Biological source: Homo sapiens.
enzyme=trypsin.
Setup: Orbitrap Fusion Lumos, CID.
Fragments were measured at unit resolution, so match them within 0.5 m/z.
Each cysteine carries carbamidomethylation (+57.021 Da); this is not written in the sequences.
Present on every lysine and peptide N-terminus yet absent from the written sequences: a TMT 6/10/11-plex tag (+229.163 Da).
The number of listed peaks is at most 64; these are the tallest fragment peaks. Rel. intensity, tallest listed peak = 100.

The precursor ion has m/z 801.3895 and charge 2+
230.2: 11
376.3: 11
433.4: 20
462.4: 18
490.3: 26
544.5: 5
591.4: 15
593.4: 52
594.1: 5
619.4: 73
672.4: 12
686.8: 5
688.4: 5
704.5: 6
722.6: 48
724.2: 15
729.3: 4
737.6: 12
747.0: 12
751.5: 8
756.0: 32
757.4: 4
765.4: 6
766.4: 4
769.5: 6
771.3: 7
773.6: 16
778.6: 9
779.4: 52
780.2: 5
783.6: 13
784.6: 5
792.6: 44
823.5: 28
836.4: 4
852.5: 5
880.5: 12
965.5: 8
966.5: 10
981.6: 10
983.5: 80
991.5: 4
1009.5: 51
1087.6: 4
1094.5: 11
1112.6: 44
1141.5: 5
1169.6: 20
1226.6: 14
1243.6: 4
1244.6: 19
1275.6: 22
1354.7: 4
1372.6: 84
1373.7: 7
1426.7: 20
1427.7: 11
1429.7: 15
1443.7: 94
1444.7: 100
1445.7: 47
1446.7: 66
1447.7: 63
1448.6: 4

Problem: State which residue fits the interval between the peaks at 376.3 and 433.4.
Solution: The match is glycine (G): gap 57.1, residue mass 57.0.

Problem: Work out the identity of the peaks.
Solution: 376.3 y1 +K, 433.4 y2 +G, 593.4 y3 +C, 722.6 y4 +E, 823.5 y5 +T, 983.5 y6 +C, 1112.6 y7 +E, 1275.6 y8 +Y, 490.3 b2 +PY, 619.4 b3 +E, 779.4 b4 +C, 880.5 b5 +T, 1009.5 b6 +E, 1169.6 b7 +C, 1226.6 b8 +G, 704.5 y4-H2O, 965.5 y6-H2O, 966.5 y6-NH3, 1094.5 y7-H2O, 991.5 b6-H2O, 462.4 a2, 591.4 a3, 751.5 a4, 852.5 a5, 981.6 a6, 1141.5 a7, 792.6 precursor-H2O^2, 780.2 b4 iso1

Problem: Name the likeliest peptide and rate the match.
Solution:
1. PYECTECGK 99%